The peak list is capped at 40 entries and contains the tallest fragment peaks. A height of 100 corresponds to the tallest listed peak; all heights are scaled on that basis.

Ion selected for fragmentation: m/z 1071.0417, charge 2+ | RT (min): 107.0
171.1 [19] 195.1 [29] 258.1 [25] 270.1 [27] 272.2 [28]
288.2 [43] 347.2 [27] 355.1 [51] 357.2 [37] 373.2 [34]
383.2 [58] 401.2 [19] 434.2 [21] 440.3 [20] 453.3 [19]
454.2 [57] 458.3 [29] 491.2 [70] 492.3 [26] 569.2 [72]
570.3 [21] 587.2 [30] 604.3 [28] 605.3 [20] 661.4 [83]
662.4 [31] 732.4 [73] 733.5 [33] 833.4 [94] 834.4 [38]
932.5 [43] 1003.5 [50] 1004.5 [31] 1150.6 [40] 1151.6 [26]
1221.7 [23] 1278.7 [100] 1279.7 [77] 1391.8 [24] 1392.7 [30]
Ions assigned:
258.1 → y2-H2O
270.1 → b3-H2O
288.2 → b3
347.2 → y3
373.2 → a4
383.2 → b4-H2O
401.2 → b4
434.2 → y4
454.2 → b5-H2O
491.2 → y5
492.3 → y5 M+1
569.2 → b6-H2O
570.3 → b6-H2O M+1
587.2 → b6
604.3 → y6
661.4 → y7
662.4 → y7 M+1
732.4 → y8
733.5 → y8 M+1
833.4 → y9
834.4 → y9 M+1
932.5 → y10
1003.5 → y11
1004.5 → y11 M+1
1150.6 → y12
1151.6 → y12 M+1
1221.7 → y13
1278.7 → y14
1279.7 → y14 M+1
1391.8 → y15
Call: ETGLADYIGAFAVTAGLGSAEK
Match probability: 0.99
Molecular formula: C95H149N23O33
Calculated mass: 2140.0688 Da
Precursor mass error: +0.0 ppm
Intensity explained: 82%
Cleavages seen: 16 of 21
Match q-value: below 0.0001
Protein: Methionine synthase (metH, A0QZX6)
Organism: Mycolicibacterium smegmatis
Observed mass: 2140.069 Da
Order taken from the database: E1-G3, A5-D6, A20-K22

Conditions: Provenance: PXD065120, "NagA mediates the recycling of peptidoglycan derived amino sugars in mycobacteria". Species of origin: Mycolicibacterium smegmatis. Experimental condition: material: whole cells; medium: Middlebrook 7H9; time: mid-exponential phase (OD600 0.8); genotype: nagA deletion mutant. Enzymatic digestion was performed using trypsin. The mass spectrometer was Orbitrap Fusion. Fragment tolerance: 0.5 m/z.